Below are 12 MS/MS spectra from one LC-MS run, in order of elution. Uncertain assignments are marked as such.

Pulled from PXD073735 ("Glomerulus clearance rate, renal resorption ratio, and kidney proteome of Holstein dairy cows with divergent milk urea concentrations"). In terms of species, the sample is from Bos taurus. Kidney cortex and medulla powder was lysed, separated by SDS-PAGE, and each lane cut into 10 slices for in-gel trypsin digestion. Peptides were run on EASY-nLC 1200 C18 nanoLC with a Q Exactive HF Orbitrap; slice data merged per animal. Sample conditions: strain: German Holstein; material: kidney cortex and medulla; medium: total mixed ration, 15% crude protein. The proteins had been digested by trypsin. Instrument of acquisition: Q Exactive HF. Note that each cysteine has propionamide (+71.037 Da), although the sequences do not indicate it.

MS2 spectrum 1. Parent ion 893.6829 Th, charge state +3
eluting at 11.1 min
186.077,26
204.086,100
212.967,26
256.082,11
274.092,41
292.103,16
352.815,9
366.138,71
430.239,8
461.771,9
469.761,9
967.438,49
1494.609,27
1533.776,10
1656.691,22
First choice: not identified

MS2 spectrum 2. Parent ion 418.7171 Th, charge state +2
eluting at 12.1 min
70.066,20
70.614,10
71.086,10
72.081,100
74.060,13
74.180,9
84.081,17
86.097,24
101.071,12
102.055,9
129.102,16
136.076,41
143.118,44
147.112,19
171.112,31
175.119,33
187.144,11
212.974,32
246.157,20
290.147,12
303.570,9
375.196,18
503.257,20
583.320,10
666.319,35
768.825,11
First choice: VAYQEAR
P(correct): 0.90
Peak annotations: 175.119 y1, 246.157 y2, 375.196 y3, 503.257 y4, 666.319 y5, 171.112 b2, 143.118 a2, 72.081 immonium V, 101.071 immonium Q, 102.055 immonium E, 136.076 immonium Y

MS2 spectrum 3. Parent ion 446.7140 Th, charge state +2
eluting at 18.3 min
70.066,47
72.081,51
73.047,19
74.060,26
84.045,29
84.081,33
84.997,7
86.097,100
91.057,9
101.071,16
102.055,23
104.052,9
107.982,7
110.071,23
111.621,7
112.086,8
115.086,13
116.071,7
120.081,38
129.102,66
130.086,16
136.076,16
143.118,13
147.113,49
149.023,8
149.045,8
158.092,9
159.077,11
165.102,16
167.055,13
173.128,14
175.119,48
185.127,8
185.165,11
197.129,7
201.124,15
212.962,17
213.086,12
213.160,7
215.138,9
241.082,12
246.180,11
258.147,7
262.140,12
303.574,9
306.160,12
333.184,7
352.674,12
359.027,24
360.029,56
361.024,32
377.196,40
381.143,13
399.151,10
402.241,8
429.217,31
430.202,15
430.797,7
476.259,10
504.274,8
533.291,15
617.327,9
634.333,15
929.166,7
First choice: EETGVAMR
P(correct): 0.98
Peak annotations: 175.119 y1, 306.160 y2, 377.196 y3, 476.259 y4, 533.291 y5, 634.333 y6, 158.092 y1-NH3, 241.082 b2-H2O, 399.151 b4-H2O, 102.055 a1, 72.081 immonium V, 74.060 immonium T, 84.045 immonium E-H2O, 104.052 immonium M, 112.086 immonium R-NH3

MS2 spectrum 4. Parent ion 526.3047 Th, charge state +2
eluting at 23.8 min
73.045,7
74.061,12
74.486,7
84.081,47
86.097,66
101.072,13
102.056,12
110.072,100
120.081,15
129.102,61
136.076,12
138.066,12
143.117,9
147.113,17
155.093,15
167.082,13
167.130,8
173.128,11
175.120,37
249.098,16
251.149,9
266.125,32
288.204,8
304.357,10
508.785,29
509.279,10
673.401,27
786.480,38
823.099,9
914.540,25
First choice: HQIGNTLIR
P(correct): 0.95
Peak annotations: 175.120 y1, 288.204 y2, 673.401 y6, 786.480 y7, 914.540 y8, 266.125 b2, 249.098 b2-NH3, 74.061 immonium T, 86.097 immonium L/I, 101.072 immonium Q, 110.072 immonium H

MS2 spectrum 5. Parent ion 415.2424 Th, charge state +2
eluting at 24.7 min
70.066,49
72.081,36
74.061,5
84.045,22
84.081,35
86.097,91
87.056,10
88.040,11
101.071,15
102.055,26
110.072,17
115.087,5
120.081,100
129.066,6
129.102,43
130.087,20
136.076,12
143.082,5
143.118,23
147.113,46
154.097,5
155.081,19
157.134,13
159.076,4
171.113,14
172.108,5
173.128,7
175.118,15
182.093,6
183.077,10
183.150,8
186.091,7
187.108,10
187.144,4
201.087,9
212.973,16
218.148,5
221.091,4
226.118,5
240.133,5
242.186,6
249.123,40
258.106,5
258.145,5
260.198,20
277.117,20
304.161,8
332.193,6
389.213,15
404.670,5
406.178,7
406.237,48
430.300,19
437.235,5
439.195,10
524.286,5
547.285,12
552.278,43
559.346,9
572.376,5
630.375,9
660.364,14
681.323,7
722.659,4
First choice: QAAEGILK
P(correct): 0.90
Peak annotations: 147.113 y1, 260.198 y2, 430.300 y4, 559.346 y5, 630.375 y6, 129.102 y1-H2O, 130.087 y1-NH3, 242.186 y2-H2O, 182.093 b2-H2O, 183.077 b2-NH3, 439.195 b5-H2O, 552.278 b6-H2O, 101.071 a1, 172.108 a2, 406.237 parent-H2O(2+), 258.106 int(AEG), 84.045 immonium E-H2O, 84.081 immonium K-NH3, 86.097 immonium L/I, 102.055 immonium E

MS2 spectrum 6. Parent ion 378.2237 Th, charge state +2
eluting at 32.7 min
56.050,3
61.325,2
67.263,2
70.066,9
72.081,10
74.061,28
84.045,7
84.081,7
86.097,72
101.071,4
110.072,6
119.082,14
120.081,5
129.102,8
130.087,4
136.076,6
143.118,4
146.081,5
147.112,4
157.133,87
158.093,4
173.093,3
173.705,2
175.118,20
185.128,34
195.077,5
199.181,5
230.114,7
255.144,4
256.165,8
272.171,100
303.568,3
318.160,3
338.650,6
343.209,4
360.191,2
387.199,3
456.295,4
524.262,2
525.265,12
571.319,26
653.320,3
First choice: AIALDPR
P(correct): 0.65
Peak annotations: 175.118 y1, 272.171 y2, 387.199 y3, 571.319 y5, 185.128 b2, 256.165 b3, 158.093 y1-NH3, 255.144 y2-NH3, 157.133 a2, 70.066 immonium P, 86.097 immonium L/I

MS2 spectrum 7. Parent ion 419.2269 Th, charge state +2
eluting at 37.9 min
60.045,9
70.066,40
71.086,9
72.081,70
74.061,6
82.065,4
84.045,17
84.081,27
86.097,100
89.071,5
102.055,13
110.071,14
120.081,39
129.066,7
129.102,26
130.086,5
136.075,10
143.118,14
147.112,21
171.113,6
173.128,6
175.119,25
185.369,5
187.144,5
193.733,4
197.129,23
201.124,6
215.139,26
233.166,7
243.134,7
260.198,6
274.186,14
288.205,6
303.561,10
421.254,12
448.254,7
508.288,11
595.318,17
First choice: ELSSFVR
P(correct): 0.80
Peak annotations: 175.119 y1, 274.186 y2, 421.254 y3, 508.288 y4, 595.318 y5, 243.134 b2, 102.055 a1, 215.139 a2, 173.128 int(LS-CO), 201.124 int(LS), 60.045 immonium S, 72.081 immonium V, 84.045 immonium E-H2O, 86.097 immonium L/I, 120.081 immonium F

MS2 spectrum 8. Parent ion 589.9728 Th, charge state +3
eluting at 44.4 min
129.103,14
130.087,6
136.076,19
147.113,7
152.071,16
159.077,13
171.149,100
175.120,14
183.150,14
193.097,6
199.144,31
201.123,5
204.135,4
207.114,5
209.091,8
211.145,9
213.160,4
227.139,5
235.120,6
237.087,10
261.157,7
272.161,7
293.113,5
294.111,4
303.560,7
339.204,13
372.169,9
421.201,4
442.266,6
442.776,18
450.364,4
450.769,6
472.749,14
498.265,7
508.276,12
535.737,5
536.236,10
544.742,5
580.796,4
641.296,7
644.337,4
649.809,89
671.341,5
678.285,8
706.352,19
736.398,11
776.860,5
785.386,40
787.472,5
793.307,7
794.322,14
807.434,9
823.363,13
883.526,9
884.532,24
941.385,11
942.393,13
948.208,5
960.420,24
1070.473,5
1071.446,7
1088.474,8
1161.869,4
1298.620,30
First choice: unassigned

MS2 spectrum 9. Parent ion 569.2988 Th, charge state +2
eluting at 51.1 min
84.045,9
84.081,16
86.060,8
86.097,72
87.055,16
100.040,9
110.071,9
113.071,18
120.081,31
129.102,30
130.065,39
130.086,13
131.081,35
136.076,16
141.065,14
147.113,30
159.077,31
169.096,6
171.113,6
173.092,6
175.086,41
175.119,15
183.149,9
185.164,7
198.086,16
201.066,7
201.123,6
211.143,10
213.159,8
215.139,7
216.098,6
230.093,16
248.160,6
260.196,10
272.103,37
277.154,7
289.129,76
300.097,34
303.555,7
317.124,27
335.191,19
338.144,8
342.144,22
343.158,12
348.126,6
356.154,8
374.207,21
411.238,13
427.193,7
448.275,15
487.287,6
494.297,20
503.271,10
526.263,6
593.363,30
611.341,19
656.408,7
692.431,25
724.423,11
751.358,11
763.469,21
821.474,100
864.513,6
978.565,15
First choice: unknown
Several fragments fit a peptide of similar m/z: GTGGTAVVSFLK (2+, m/z 568.82): 147.113 y1, 159.077 b2, 216.098 b3, 260.196 y2, 494.297 y4, 593.363 y5, 692.431 y6, 763.469 y7, 864.513 y8, 978.565 y10

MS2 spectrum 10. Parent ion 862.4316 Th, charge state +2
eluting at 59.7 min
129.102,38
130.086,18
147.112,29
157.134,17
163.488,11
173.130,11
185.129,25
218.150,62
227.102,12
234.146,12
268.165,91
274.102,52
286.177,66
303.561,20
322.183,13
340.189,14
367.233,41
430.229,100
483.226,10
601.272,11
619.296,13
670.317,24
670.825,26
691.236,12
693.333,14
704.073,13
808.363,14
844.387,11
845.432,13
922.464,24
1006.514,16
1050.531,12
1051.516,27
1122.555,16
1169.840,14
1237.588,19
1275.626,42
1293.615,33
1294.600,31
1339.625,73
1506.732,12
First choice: not identified

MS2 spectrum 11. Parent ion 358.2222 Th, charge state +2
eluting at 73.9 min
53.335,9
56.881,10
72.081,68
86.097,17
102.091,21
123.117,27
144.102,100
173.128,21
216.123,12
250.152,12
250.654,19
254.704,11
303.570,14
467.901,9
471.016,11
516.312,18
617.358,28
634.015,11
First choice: KATSIVP
P(correct): 0.40
Peak annotations: 516.312 y5, 72.081 immonium V, 86.097 immonium L/I

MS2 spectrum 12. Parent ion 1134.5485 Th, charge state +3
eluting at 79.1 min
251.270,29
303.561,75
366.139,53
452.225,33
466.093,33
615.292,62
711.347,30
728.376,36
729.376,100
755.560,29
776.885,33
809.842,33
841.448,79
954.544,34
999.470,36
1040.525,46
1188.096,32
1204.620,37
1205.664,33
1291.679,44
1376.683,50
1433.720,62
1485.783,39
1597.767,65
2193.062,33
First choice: unidentified